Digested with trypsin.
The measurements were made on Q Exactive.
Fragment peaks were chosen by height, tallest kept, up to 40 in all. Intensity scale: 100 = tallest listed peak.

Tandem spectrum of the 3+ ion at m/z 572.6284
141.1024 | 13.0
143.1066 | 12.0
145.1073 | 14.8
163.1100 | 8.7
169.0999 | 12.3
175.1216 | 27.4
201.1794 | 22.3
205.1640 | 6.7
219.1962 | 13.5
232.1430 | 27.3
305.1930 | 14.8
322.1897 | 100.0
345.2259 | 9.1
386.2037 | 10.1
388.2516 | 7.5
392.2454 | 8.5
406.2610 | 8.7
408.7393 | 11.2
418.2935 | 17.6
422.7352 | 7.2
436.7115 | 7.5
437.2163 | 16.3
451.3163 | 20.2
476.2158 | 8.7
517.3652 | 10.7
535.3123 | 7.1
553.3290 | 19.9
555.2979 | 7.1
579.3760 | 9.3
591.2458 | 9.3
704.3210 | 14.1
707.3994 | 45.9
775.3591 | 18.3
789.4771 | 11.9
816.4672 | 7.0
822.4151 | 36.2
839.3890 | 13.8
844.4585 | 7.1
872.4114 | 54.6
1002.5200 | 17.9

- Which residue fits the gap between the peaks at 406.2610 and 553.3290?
  The gap amounts to 147.0680; the matching residue is phenylalanine (F) at residue mass 147.0684.

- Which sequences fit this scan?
  [iTRAQ8plex]-TFPGHPALDEDGR
Confidence: 0.99
Alternatives: none close

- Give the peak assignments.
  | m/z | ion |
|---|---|
| 175.1216 | y1+ |
| 232.1430 | y2+ |
| 406.2610 | b1+ |
| 422.7352 | b5++ |
| 436.7115 | y8++ |
| 476.2158 | y4+ |
| 535.3123 | b2-H2O+ |
| 553.3290 | b2+ |
| 591.2458 | y5+ |
| 704.3210 | y6+ |
| 707.3994 | b4+ |
| 775.3591 | y7+ |
| 816.4672 | a5+ |
| 844.4585 | b5+ |
| 872.4114 | y8+ |

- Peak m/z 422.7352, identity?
  That's b5++ at m/z 422.7352, in other words the first 5 residues (TFPGH), charge 2+.

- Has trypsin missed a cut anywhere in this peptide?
  No site was missed.